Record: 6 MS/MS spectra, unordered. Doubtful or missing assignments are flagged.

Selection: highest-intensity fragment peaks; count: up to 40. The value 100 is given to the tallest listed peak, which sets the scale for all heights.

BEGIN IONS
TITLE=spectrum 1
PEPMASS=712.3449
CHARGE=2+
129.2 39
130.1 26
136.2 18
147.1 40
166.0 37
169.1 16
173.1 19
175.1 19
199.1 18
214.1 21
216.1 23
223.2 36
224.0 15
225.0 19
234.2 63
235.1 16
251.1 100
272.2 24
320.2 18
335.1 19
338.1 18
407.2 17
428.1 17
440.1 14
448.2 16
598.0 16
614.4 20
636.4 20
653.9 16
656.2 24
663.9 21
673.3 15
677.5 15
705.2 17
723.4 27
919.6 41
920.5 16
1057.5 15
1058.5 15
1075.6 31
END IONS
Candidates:
#1 LHSS[Phospho]PVSSTLTSK - highly likely, 95%
#2 LHS[Phospho]SPVSSTLTSK - less likely, 5%
The fragments leave the site open.
Chemical formula: C57H99N16O24P; Monoisotopic mass: 1422.6756 Da
Peak labels, assuming the first:
m/z 147.1: y1
m/z 234.2: y2
m/z 335.1: y3
m/z 448.2: y4
m/z 636.4: y6
m/z 723.4: y7
m/z 919.6: y9
m/z 251.1: b2
m/z 338.1: b3
m/z 129.2: y1-H2O
m/z 216.1: y2-H2O
m/z 1075.6: y11-H3PO4
m/z 320.2: b3-H2O
m/z 407.2: b4-H3PO4
m/z 223.2: a2
m/z 673.3: a6
m/z 920.5: y9 isotope

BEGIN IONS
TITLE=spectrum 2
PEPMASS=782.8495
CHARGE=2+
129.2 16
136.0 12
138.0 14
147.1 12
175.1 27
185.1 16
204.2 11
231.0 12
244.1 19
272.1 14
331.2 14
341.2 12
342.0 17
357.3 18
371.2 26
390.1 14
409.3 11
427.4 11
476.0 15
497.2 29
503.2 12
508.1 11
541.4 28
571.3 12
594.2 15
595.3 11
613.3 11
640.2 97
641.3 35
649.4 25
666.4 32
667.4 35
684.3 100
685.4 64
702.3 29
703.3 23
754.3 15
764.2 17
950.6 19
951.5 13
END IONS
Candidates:
#1 GTPSSSPVS[Phospho]PQESPK - more likely than not, 80%
#2 GTPSSS[Phospho]PVSPQESPK - less likely, 10%
The fragments leave the site open.
Peak labels, assuming the first:
m/z 147.1: y1
m/z 244.1: y2
m/z 331.2: y3
m/z 129.2: y1-H2O
m/z 571.3: y5-NH3
m/z 667.4: y6-H2O
m/z 950.6: y9-H3PO4
m/z 476.0: y9-H3PO4++ or y8++
m/z 754.3: y7-H3PO4 or y14++

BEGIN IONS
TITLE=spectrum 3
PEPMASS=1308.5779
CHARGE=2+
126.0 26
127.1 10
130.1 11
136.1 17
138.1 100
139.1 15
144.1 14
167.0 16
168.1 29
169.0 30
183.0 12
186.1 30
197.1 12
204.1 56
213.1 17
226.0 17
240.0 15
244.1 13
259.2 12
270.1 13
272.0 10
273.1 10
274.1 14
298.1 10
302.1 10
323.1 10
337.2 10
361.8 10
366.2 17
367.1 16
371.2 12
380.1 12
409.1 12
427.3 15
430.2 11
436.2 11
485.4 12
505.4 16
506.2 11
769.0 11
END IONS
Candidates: unknown

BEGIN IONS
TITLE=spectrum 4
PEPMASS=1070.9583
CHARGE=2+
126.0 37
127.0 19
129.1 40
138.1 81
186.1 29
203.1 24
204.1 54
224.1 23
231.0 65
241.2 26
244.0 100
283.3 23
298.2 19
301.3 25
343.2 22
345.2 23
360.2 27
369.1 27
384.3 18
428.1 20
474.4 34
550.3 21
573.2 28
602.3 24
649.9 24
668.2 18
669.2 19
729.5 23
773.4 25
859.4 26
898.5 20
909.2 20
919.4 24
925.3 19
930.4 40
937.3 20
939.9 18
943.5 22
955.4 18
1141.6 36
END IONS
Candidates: none found

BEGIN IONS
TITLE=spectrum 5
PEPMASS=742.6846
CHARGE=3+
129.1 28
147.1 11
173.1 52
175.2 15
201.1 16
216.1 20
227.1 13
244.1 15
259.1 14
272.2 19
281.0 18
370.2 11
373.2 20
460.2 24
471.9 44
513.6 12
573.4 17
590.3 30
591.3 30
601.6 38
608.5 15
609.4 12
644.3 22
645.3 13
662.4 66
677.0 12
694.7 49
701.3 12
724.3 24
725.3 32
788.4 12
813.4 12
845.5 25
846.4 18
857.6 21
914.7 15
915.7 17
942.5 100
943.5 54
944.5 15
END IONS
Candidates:
#1 SKS[Phospho]PASTSSVNGTPGSQLSTPR - more likely than not, 70%
#2 SKSPAS[Phospho]TSSVNGTPGSQLSTPR - less likely, 10%
#3 SKSPASTSSVNGT[Phospho]PGSQLSTPR - less likely, 5%
#4 SKSPAST[Phospho]SSVNGTPGSQLSTPR - less likely, 5%
The fragments leave the site open.
Peak labels, assuming the first:
m/z 175.2: y1
m/z 272.2: y2
m/z 373.2: y3
m/z 460.2: y4
m/z 573.4: y5
m/z 788.4: y7
m/z 845.5: y8
m/z 942.5: y9
m/z 471.9: y9++
m/z 216.1: b2
m/z 370.2: b7++
m/z 227.1: b5-H3PO4++
m/z 701.3: y6 or y14++
m/z 943.5: y9 isotope

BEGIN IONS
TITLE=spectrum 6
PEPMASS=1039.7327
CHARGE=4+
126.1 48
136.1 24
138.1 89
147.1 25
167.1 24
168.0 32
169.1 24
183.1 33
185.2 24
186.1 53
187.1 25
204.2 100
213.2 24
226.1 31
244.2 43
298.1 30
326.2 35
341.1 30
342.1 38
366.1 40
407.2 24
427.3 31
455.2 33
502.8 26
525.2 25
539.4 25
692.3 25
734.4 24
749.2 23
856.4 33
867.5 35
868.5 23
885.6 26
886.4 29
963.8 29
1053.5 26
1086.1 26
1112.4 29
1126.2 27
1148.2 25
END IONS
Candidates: unidentified

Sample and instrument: In terms of species, the sample is from Mus musculus. Instrument: Orbitrap Fusion Lumos. MS2 resolution: low (0.5 m/z tolerance).